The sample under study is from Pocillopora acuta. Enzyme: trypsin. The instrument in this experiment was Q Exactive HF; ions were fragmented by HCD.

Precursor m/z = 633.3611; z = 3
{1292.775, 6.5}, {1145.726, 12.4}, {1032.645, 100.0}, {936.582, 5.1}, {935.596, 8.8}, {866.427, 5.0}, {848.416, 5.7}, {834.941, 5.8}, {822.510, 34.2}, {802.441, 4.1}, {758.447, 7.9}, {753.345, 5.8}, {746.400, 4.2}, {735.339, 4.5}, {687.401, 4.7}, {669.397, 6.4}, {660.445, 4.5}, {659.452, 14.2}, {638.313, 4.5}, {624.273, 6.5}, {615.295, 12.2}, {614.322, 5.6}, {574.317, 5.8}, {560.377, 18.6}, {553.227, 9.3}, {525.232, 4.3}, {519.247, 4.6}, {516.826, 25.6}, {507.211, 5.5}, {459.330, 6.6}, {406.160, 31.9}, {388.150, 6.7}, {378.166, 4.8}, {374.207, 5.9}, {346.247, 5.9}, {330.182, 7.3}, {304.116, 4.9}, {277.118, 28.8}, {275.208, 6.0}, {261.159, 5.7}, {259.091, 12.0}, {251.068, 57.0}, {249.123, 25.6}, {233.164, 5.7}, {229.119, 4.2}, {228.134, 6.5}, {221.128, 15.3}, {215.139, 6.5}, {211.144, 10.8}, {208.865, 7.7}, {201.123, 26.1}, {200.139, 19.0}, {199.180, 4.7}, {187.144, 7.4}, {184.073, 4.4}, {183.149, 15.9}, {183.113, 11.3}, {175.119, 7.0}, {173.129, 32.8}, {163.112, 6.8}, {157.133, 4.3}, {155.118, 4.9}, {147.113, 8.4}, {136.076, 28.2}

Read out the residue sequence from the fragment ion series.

Precursor (3+) at m/z 633.3611: neutral mass 1897.061 Da.

y series | from C-terminus | start H2O + H+ (19.018):
y1 147.113: +128.095 = K
y2 275.208: +128.095 = K
y3 346.247: +71.039 = A
y4 459.330: +113.083 = L/I
y5 560.377: +101.047 = T
y6 659.452: +99.075 = V
y7 822.510: +163.058 = Y
y8 935.596: +113.086 = L/I
y9 1032.645: +97.049 = P
y10 1145.726: +113.081 = L/I
Whole peptide (MH+) minus the last y ion: 752.34 = a stretch that the mass alone does not identify

b series | from N-terminus | start H+ (1.007):
b2 201.123: +200.116 = perhaps L/I + S, or T + V (order unknown)
b 753.345: +552.222 = a stretch that the mass alone does not identify
b 866.427: +113.082 = L/I

Result: {200.116}{552.222}LPLYVTLAKK, incomplete where a mass is shown. Mass does not tell L from I, so L stands for either.

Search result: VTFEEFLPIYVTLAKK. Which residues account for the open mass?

VT weighs 200.116, for the gap of 200.116.
FEEF weighs 552.222, for the gap of 552.222.
The whole peptide comes to 1897.060 Da, against 1897.061 measured.

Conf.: firm
Interpreted peaks:
ion	m/z
y9	1032.645
y7	822.510
a2	173.129
FEE internal	406.160
FE internal	277.118
Imm-Y	136.076
b2	201.123
TF internal	249.123
y9^2+	516.826
AK internal	200.139
y5	560.377
LP-CO internal	183.149
TF-CO internal	221.128
y6	659.452
y10	1145.726
EE internal	259.091
b2-H2O	183.113
LP internal	211.144
FEEF internal	553.227
y8	935.596
y1	147.113
TL-CO internal	187.144
b3-H2O	330.182
FEE-H2O internal	388.150
y4	459.330
TL internal	215.139
y2	275.208
y3	346.247
PIY internal	374.207
b6	753.345
b7-H2O	848.416
FL-CO internal	233.164
FL internal	261.159
TFEE internal	507.211
b7	866.427
TFE internal	378.166
EEFL internal	519.247
b6-H2O	735.339